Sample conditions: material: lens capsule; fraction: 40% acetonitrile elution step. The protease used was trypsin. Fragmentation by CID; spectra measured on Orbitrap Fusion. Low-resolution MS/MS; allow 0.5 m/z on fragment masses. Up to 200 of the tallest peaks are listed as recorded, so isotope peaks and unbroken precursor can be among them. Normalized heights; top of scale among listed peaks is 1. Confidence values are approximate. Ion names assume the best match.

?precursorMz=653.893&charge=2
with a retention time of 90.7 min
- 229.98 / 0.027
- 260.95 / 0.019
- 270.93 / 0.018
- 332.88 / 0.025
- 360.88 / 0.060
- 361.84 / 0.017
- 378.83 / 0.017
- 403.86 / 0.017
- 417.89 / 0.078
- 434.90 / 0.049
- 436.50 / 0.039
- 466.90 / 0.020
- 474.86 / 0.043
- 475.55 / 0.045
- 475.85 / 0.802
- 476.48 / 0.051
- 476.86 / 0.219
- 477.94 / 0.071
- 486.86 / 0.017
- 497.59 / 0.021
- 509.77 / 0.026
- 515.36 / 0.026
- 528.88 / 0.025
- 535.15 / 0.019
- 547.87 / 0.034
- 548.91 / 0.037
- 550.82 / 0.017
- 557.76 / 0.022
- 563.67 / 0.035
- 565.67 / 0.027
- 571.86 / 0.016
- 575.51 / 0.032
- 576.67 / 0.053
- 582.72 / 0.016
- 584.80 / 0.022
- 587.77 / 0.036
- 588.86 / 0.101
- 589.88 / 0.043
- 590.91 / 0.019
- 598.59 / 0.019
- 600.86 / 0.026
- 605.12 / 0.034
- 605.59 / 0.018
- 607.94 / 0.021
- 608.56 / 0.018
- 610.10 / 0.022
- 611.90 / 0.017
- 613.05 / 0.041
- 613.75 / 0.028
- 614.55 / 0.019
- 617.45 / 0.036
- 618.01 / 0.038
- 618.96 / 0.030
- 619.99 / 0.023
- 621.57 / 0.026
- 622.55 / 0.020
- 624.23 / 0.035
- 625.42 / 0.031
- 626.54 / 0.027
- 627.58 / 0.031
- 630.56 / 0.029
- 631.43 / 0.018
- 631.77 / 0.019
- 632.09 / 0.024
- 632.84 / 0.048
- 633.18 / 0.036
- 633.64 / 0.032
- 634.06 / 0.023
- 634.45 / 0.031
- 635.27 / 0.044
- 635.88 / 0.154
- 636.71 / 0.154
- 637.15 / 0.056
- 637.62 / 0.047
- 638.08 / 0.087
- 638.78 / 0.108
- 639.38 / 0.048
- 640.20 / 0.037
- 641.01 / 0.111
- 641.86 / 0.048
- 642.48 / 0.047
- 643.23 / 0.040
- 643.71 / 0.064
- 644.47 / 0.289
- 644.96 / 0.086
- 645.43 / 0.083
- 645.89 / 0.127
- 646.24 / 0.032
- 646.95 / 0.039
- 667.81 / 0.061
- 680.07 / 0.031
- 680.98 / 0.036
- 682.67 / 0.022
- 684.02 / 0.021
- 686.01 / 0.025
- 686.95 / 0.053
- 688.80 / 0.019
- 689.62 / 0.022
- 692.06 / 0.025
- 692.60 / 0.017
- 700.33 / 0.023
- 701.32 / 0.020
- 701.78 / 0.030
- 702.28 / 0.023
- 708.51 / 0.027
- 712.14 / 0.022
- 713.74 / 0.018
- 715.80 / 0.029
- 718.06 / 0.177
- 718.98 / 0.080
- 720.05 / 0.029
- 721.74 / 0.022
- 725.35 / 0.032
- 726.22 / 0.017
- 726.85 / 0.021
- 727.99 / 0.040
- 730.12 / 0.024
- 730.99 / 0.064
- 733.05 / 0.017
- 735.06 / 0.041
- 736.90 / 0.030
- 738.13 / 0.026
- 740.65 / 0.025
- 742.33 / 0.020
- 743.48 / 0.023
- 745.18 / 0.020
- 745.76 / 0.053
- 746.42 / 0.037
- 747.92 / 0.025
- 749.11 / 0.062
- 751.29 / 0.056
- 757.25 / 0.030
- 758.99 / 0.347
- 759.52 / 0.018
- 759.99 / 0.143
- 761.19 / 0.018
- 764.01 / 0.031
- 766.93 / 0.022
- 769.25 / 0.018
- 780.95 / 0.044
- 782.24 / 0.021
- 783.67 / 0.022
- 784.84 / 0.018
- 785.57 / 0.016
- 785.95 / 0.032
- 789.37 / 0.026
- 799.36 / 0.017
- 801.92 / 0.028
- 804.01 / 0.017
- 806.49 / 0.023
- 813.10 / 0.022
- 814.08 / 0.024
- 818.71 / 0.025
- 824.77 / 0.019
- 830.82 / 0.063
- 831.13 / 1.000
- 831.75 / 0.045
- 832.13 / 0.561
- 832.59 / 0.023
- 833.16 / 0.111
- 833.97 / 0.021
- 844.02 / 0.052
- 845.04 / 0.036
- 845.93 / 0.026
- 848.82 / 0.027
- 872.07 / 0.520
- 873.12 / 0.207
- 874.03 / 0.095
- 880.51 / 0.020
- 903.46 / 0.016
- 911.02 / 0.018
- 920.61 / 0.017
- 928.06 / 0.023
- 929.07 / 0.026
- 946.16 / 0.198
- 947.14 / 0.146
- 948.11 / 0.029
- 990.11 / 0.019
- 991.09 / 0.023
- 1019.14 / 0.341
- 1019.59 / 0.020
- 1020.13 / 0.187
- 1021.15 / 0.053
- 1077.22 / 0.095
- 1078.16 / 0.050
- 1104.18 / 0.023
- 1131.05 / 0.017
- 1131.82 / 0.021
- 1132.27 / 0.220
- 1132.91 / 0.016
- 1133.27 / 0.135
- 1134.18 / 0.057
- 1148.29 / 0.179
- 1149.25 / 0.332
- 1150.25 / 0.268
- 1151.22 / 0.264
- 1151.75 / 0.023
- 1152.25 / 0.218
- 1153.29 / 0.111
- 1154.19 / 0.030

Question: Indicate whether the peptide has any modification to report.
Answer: Yes, the peptide is modified: a TMT 6/10/11-plex tag on the N-terminus.

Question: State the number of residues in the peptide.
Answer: 9 residues.

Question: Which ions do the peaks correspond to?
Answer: 434.90: y3 | 718.06: y6 | 831.13: y7 | 946.16: y8 | 360.88: b1 | 475.85: b2 | 588.86: b3 | 645.89: b4 | 758.99: b5 | 872.07: b6 | 1019.14: b7 | 1132.27: b8 | 417.89: y3-NH3 | 332.88: a1 | 644.47: precursor-H2O++ | 361.84: b1 13C | 589.88: b3 13C | 718.98: y6 13C | 873.12: b6 13C | 947.14: y8 13C

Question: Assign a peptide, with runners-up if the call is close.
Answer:
1. [+229.1629]-MDLGLLFLR: fairly high

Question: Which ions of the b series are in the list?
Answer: b1, b2, b3, b4, b5, b6, b7 and b8.